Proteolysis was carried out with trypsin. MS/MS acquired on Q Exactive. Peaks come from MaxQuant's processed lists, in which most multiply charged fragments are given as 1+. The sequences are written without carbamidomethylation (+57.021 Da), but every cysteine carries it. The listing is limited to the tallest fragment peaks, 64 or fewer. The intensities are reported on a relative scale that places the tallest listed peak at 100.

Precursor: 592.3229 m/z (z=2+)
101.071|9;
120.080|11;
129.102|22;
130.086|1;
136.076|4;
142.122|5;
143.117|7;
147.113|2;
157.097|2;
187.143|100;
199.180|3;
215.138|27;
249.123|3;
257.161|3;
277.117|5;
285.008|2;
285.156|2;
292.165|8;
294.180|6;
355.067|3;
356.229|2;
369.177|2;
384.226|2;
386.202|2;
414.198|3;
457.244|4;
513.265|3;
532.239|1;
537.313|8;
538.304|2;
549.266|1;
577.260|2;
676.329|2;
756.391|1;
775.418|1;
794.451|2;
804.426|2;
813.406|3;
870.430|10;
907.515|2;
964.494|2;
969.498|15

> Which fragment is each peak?
294.180: y2
457.244: y3
756.391: y6
813.406: y7
870.430: y8
969.498: y9
215.138: b2
187.143: a2
129.102: int VG-CO
157.097: int VG
285.156: int GGGL
292.165: int YK
120.080: F immonium
136.076: Y immonium

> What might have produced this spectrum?
TIVGGGLEYKF (99%)

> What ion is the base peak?
The peak at m/z 187.143 is assigned to a2, which represents the first 2 residues (TI), charge 1+, minus CO.

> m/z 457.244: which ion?
The ion at m/z 457.244 is y3, corresponding to the last 3 residues (YKF), charge 1+.